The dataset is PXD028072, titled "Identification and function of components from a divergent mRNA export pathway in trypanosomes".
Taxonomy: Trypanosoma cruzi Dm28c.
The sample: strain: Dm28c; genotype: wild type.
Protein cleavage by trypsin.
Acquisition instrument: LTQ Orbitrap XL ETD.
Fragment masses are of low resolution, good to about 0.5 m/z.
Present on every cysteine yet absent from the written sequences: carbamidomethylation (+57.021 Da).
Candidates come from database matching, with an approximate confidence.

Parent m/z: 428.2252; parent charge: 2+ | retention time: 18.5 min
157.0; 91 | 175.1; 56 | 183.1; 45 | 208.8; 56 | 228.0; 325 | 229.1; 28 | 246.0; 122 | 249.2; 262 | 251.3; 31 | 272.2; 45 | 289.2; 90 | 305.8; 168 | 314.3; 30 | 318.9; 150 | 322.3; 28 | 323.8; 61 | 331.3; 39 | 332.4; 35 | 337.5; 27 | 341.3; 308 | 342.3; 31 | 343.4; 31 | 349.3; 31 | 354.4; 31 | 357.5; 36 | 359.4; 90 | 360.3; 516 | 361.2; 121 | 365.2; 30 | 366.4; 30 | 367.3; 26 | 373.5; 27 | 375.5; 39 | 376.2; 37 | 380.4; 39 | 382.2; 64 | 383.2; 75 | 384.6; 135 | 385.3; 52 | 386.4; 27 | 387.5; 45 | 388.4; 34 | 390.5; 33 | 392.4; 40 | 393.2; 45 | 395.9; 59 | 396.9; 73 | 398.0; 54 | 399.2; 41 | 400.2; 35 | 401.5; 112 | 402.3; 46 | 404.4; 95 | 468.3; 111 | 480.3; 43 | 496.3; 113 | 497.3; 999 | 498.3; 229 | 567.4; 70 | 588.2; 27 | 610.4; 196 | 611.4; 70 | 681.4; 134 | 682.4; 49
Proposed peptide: SSALHANR 0.99
Elemental formula: C34H58N14O12
Matched intensity: 50%
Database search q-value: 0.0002
Source protein: Mitochondrial processing peptidase (TCDM_08441, V5BGV2)
Precursor neutral mass: 854.436 Da
Order not shown by the fragments: S1-A3, N7-R8
Assigned peaks: {"b3": 246.0, "y2-17": 272.2, "y2": 289.2, "y5(2+)": 305.8, "b4": 359.4, "y3": 360.3, "y3 M+1": 361.2, "a5": 468.3, "y4-17": 480.3, "b5": 496.3, "y4": 497.3, "y4 M+1": 498.3, "b6": 567.4, "y5": 610.4, "y5 M+1": 611.4, "y6 or b7": 681.4}